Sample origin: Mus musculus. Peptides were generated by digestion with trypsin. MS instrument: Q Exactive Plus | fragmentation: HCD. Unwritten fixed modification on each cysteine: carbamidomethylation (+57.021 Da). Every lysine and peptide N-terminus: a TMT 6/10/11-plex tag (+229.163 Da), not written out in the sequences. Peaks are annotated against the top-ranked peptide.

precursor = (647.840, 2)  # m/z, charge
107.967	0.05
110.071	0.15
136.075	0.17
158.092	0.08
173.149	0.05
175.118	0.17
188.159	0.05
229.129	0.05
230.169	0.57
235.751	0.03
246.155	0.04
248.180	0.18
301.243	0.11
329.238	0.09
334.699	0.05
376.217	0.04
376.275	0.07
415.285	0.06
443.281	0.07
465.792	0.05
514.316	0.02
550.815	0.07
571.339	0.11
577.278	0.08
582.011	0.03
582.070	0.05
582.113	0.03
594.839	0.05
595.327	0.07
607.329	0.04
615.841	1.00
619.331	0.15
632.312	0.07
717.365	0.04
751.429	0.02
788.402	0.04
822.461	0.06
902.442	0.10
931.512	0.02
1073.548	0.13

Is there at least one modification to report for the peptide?
Yes. What should be reported: oxidation on M6.

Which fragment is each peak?
136.075 [Imm-Y], 158.092 [y1-NH3+], 175.118 [y1+], 229.129 [y2-NH3+], 230.169 [tag ion], 246.155 [y2+], 301.243 [a1+], 329.238 [b1+], 415.285 [a2+], 443.281 [b2+], 514.316 [b3+], 571.339 [b4+], 615.841 [precursor-CH4SO++], 717.365 [y7-CH4SO+], 751.429 [b6-CH4SO+], 788.402 [y8-CH4SO+], 822.461 [b7-CH4SO+], 902.442 [y9-CH4SO+]

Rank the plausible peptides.
1. VNAGPM(+15.99)AYAR (confidence 99%)

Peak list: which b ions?
b1, b2, b3 and b4.

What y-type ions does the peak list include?
y1 and y2.

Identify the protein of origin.
Dedicator of cytokinesis protein 10 (Dock10, Q8BZN6), residues 2069 to 2078.

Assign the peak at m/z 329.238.
At m/z 329.238 the ion is b1+, which denotes the first residue (V), charge 1+.